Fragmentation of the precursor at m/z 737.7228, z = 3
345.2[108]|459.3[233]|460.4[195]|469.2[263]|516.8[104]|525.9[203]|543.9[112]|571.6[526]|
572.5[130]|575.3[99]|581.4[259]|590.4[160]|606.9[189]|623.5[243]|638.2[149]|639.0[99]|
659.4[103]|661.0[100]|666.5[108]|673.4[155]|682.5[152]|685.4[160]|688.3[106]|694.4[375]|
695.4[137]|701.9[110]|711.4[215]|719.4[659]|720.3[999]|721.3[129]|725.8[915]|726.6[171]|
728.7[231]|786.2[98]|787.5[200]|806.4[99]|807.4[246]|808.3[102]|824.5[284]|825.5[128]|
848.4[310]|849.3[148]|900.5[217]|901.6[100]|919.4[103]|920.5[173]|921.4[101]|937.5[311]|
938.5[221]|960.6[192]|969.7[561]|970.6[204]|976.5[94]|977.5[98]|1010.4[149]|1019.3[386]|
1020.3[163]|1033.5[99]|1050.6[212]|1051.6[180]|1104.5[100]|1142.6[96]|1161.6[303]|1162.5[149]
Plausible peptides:
1. QIANNVAIIIGQQEEMNAVR 99%
Mass error: -0.5 ppm; Matched intensity: 47%; Bonds covered: 13 of 19; Precursor neutral mass: 2210.147 Da; Order taken from the database: Q1-A7
Peak identities:
mz,ion
345.2,y3 +AVR
459.3,y4 +N
590.4,y5 +M
719.4,y6 +E
848.4,y7 +E
976.5,y8 +Q
1104.5,y9 +Q
1161.6,y10 +G
581.4,y10²⁺
694.4,y12²⁺ +II
711.4,b7
824.5,b8 +I
937.5,b9 +I
1050.6,b10 +I
525.9,b10²⁺
682.5,b13²⁺ +GQQ
969.7,b18²⁺
1019.3,b19²⁺ +V
920.5,b9-NH3
516.8,b10-H2O²⁺
673.4,b13-H2O²⁺
960.6,b18-H2O²⁺
825.5,b8 isotope
849.3,y7 isotope
921.4,b9-NH3 isotope
938.5,b9 isotope
1051.6,b10 isotope
1162.5,y10 isotope

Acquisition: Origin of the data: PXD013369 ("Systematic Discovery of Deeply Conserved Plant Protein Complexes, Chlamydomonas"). Taxon: Chlamydomonas reinhardtii. Sample conditions: run type: fraction series; strain: UTEX 2337 (cell wall-less); material: whole cells; extract: nuclear extract (CelLytic PN kit); method: size exclusion fractionation (BioSep-SEC-s4000), Orbitrap Fusion; fraction: 14. Digested with trypsin. The fragment scans are low resolution (about ±0.5 m/z).